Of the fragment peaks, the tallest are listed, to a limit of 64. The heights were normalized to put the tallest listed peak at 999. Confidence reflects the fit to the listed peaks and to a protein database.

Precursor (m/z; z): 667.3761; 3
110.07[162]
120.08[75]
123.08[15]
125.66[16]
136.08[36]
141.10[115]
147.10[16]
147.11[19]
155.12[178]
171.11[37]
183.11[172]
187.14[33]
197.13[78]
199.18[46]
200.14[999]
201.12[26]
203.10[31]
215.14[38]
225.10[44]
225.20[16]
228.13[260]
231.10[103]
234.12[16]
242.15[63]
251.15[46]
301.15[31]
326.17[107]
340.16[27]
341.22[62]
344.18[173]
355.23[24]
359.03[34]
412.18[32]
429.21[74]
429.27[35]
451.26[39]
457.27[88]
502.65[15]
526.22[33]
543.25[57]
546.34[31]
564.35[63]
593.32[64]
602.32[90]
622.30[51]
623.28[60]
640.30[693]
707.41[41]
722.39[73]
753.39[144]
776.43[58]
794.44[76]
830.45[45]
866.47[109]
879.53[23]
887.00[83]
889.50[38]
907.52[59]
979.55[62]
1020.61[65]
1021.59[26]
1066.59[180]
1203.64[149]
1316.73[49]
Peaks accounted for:
110.07 immonium H
147.11 y1
183.11 SI-H2O internal
187.14 IT-CO internal
197.13 IT-H2O internal
200.14 a2
201.12 SI internal
203.10 TE-CO internal
215.14 IT internal
225.10 HS internal
228.13 b2
231.10 TE internal
251.15 IH internal
301.15 y3
326.17 ITE-H2O internal
340.16 PNQ internal
341.22 b3
344.18 ITE internal
412.18 y4-NH3
429.21 y4
451.26 IIHS internal
457.27 IITE internal
526.22 y5-NH3
543.25 y5
593.32 y11-H2O^2
602.32 y11^2
623.28 y6-NH3
640.30 y6
753.39 y7
830.45 y15^2
866.47 y8
887.00 y16^2
979.55 y9
1066.59 y10
1203.64 y11
1316.73 y12
Match: NIITEIIHSILLPNQN(-17.03)GK
Reliability: possible
Alternative assignments: NIITEIIHSILLPNQ(-17.03)NGK, unlikely
Precursor neutral mass: 1999.106 Da

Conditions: Organisms in this study: Mycobacterium tuberculosis and Homo sapiens. Conditions of this sample: extract: FASP tryptic digest. The peptides come from proteins digested with trypsin. Fragment spectra were generated by HCD and measured on Q Exactive.